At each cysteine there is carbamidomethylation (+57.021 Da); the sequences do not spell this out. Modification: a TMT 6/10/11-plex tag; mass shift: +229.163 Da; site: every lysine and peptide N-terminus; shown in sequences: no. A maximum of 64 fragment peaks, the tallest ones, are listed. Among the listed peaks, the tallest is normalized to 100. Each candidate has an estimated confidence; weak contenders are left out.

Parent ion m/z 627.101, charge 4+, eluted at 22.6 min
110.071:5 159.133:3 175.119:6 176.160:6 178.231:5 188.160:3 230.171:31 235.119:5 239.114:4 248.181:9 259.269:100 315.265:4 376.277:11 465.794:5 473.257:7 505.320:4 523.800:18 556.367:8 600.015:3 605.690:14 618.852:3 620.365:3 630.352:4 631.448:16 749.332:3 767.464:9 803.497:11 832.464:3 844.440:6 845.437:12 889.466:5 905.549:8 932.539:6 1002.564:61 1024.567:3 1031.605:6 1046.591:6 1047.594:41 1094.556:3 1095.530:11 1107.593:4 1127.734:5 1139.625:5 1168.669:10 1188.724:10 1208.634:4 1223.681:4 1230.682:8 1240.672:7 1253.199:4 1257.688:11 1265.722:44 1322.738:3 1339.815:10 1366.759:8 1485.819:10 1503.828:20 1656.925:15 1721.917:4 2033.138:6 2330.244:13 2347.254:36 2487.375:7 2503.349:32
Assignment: QDGKDHTPHVEGDVKR - 99%
Molecular formula: C99[13C]12H180N29[15N]3O33; Monoisotopic mass: 2504.3704 Da; Explained intensity: 35%; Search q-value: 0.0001; Protein match: Catalase X (katX, P94377); Neutral mass: 2504.375 Da
Annotated peaks:
ion	m/z
y1	175.119
y3	631.448
y5	803.497
y6	932.539
y7	1031.605
y8	1168.669
y9	1265.722
y10	1366.759
y11	1503.828
y14	2033.138
b2	473.257
b5	1002.564
b6	1139.625
b7	1240.672
y11-18	1485.819
precursor^2	1253.199
H immonium	110.071
cleaved tag	230.171

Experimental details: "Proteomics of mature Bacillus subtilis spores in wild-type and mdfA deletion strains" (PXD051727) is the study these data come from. The sample was sourced from Bacillus subtilis PY79. Recorded for this sample: strain: PY79; material: mature spores; extract: high pH reversed-phase peptide fraction; fraction: 3. Digestion: trypsin. Data were collected on Orbitrap Fusion.